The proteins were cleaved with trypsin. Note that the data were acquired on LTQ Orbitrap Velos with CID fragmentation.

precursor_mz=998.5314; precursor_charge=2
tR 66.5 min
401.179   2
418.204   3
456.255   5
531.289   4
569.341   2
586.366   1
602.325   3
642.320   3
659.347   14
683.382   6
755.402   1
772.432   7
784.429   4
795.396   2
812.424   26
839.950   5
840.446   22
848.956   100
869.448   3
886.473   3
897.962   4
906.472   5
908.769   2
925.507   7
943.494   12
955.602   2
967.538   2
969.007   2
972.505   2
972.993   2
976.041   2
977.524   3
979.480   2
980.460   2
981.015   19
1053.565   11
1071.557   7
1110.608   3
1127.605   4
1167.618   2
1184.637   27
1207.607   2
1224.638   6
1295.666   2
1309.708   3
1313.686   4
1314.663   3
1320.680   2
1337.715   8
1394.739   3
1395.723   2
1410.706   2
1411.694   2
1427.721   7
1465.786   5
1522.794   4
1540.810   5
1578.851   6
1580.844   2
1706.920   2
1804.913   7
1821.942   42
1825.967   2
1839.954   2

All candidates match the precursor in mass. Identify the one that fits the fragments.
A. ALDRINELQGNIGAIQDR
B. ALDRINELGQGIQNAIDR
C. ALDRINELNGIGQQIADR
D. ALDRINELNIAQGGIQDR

Selected: A, ALDRINELQGNIGAIQDR. How many b and y ions match? 27 for A, 18 for B, 17 for C and 18 for D.

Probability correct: 0.99
Annotation: 418.20 -> y3, 531.29 -> y4, 602.33 -> y5, 659.35 -> y6, 772.43 -> y7, 886.47 -> y8, 943.49 -> y9, 1071.56 -> y10, 1184.64 -> y11, 1313.69 -> y12, 1427.72 -> y13, 1540.81 -> y14, 848.96 -> y15^2+, 906.47 -> y16^2+, 456.26 -> b4, 569.34 -> b5, 683.38 -> b6, 812.42 -> b7, 925.51 -> b8, 1053.57 -> b9, 1224.64 -> b11, 1337.72 -> b12, 1394.74 -> b13, 1465.79 -> b14, 1578.85 -> b15, 1706.92 -> b16, 1821.94 -> b17, 401.18 -> y3-NH3, 642.32 -> y6-NH3, 755.40 -> y7-NH3, 869.45 -> y8-NH3, 1167.62 -> y11-NH3, 1295.67 -> y12-H2O, 1410.71 -> y13-NH3, 1522.79 -> y14-H2O, 839.95 -> y15-H2O^2+, 840.45 -> y15-NH3^2+, 897.96 -> y16-NH3^2+, 795.40 -> b7-NH3, 1207.61 -> b11-NH3, 1320.68 -> b12-NH3, 1804.91 -> b17-NH3, 784.43 -> a7